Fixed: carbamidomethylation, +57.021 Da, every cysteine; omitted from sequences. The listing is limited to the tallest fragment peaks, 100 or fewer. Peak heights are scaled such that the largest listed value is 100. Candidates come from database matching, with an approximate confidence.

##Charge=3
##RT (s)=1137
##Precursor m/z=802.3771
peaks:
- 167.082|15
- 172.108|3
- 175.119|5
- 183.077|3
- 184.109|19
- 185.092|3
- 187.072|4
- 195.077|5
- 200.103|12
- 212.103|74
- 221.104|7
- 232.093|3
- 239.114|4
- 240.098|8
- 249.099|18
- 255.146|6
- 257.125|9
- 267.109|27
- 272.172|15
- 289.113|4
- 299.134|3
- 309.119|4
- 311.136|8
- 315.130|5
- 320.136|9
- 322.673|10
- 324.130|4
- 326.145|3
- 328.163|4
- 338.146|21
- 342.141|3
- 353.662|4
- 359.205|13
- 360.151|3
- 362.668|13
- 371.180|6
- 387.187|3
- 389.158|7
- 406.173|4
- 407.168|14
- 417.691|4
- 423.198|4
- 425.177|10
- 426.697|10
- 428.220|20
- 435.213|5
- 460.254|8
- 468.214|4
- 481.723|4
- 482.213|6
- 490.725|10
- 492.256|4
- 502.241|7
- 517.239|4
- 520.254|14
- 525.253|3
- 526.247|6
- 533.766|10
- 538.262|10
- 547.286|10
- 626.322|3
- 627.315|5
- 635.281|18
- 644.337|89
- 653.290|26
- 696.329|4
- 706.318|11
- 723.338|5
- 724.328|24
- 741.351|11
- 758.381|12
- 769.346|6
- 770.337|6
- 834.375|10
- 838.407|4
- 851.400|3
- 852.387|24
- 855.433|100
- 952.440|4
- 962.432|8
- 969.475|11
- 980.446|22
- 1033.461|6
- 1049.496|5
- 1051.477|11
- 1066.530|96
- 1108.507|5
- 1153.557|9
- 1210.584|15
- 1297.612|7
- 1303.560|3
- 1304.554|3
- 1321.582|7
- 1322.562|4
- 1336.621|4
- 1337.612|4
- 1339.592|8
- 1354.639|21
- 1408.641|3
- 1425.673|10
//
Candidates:
* EHASIDAQQAGSGSPNPNPSTSPR	99%
Formula: C97H153N33O39
Mass error: +3.8 ppm
Share of listed intensity explained: 91%
Bonds covered: 22 of 23
From protein: NAD-dependent protein deacetylase sirtuin-2 (SIRT2, A0ABI8A887)
Protein positions: 392-415
Taxon: Felis catus
Neutral mass: 2404.109 Da
Residues the ladder does not order: E1-H2
Annotation:
* 167.082 = int(SP-18)
* 172.108 = int(AQ-28)
* 175.119 = y1
* 184.109 = int(PN-28)
* 185.092 = int(SP)
* 187.072 = int(DA)
* 200.103 = int(AQ)
* 212.103 = int(PN)
* 232.093 = int(SGS)
* 239.114 = a2
* 249.099 = b2-18
* 255.146 = y2-17
* 257.125 = int(QQ)
* 267.109 = b2
* 272.172 = y2
* 289.113 = int(GSGS)
* 299.134 = int(SPN)
* 315.130 = int(DAQ)
* 320.136 = b3-18
* 322.673 = y6^2
* 326.145 = int(NPN)
* 328.163 = int(AQQ)
* 338.146 = b3
* 353.662 = b7-18^2
* 359.205 = y3
* 362.668 = b7^2
* 371.180 = y7-17^2
* 387.187 = int(ASID)
* 407.168 = b4-18
* 417.691 = b8-18^2
* 423.198 = int(PNPN)
* 425.177 = b4
* 426.697 = b8^2
* 428.220 = y8^2
* 460.254 = y4
* 481.723 = b9-18^2
* 482.213 = b9-17^2
* 490.725 = b9^2
* 517.239 = b10-18^2
* 520.254 = b5-18
* 525.253 = y10-17^2
* 526.247 = b10^2
* 533.766 = y10^2
* 538.262 = b5
* 547.286 = y5
* 626.322 = y6-18
* 627.315 = y6-17
* 635.281 = b6-18
* 644.337 = y6
* 653.290 = b6
* 696.329 = a7
* 706.318 = b7-18
* 724.328 = b7
* 741.351 = y7-17
* 758.381 = y7
* 834.375 = b8-18
* 838.407 = y8-17
* 852.387 = b8
* 855.433 = y8
* 962.432 = b9-18
* 969.475 = y9
* 980.446 = b9
* 1049.496 = y10-17
* 1051.477 = b10
* 1066.530 = y10
* 1108.507 = b11
* 1153.557 = y11
* 1210.584 = y12
* 1297.612 = y13
* 1321.582 = b14-18
* 1322.562 = b14-17
* 1336.621 = y14-18
* 1337.612 = y14-17
* 1339.592 = b14
* 1354.639 = y14
* 1408.641 = y15-17
* 1425.673 = y15

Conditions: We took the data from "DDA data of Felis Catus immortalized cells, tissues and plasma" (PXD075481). The sample comes from Felis catus. Recorded for this sample: material: brain tissue; health: healthy. Protease: trypsin. Note that the data were acquired on Q Exactive HF with HCD fragmentation.